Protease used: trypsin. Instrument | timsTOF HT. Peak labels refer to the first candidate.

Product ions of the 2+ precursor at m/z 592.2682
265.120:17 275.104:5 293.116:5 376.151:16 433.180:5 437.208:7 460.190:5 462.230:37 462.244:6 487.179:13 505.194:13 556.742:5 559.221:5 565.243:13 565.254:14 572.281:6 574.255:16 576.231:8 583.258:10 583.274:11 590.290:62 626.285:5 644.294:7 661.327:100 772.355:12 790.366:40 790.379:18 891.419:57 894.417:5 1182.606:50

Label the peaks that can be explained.
265.120 a2, 275.104 b2-H2O, 293.116 b2, 376.151 b3-H2O, 437.208 y8-H2O(2+), 462.230 y4, 505.194 b4-H2O, 572.281 y5-H2O, 576.231 b5-H2O, 583.258 prec-H2O(2+), 590.290 y5, 644.294 y6-NH3, 661.327 y6, 772.355 y7-H2O, 790.366 y7, 891.419 y8

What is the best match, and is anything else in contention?
EYTEAQTDAR - firm